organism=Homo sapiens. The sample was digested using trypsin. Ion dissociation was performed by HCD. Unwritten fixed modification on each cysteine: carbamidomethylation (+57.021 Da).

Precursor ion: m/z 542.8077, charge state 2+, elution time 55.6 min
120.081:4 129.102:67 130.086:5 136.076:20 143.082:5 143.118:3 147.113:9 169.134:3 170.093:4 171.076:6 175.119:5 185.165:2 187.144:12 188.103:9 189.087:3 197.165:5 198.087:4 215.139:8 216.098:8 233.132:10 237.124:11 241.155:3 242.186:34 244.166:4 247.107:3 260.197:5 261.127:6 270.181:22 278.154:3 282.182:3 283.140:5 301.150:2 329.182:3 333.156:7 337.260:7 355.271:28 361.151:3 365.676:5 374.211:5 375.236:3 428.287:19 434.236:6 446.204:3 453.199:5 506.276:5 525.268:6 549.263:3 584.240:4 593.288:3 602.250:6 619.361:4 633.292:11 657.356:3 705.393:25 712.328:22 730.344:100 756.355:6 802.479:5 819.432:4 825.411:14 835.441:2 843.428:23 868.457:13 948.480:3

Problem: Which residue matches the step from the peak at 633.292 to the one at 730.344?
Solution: Spacing 97.052 -> proline (P), residue mass 97.053.

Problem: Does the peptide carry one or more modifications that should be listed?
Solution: No, none.

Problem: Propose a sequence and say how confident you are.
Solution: LKIPPEEMK
How sure: 0.99
Alternative assignments: none

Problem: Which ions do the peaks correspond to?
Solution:
| m/z | ion |
|---|---|
| 129.102 | y1-H2O |
| 130.086 | y1-NH3 |
| 147.113 | y1 |
| 242.186 | b2 |
| 261.127 | y2-NH3 |
| 278.154 | y2 |
| 337.260 | b3-H2O |
| 355.271 | b3 |
| 365.676 | y6++ |
| 453.199 | PPEE internal |
| 584.240 | PPEEM internal |
| 633.292 | y5 |
| 712.328 | y6-H2O |
| 730.344 | y6 |
| 825.411 | y7-H2O |
| 843.428 | y7 |

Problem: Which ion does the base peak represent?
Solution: The ion at m/z 730.344 is y6, corresponding to the last 6 residues (PPEEMK), charge 1+.

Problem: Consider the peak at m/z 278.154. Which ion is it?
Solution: Ion: y2. m/z: 278.154. Corresponds to the last 2 residues (MK), charge 1+.